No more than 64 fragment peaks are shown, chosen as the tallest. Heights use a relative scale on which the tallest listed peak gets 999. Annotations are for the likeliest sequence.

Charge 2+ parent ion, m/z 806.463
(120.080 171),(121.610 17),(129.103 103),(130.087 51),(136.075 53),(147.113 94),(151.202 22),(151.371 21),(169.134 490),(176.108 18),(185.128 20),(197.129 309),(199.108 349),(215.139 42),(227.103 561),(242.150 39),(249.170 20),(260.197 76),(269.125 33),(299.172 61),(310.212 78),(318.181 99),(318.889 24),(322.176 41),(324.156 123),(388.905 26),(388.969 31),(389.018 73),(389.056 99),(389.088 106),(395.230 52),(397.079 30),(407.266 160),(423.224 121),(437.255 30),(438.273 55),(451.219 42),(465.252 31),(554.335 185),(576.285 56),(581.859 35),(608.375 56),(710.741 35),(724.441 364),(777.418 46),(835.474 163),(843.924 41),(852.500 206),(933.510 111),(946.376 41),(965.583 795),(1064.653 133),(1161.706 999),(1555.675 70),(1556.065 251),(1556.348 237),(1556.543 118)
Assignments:
120.080 imm. F
129.103 y1-H2O
130.087 y1-NH3
147.113 y1
197.129 a2
199.108 int(PE-CO)
227.103 int(PE)
242.150 int(LQ)
260.197 y2
299.172 int(LQG)
310.212 int(PVL)
318.181 int(GLF)
322.176 b3
324.156 int(PEP)
407.266 y3
423.224 a4
438.273 int(PVLQ)
451.219 b4
465.252 int(GLFF)
554.335 y4
608.375 int(PVLQGL)
724.441 y6
835.474 y7-NH3
852.500 y7
965.583 y8
1064.653 y9
1161.706 y10
Leading candidate: (pyro)-QIPEPVLQGLFFLK
Certainty: almost certain
Other contenders: n/a
Observed mass: 1610.911 Da
Order not fixed by the main ion series: Q1-P3, G9-L10

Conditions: Conditions of this sample: organism: Treponema phagedenis; material: cell pellet. The proteins had been digested by trypsin. For these measurements the instrument was Q Exactive.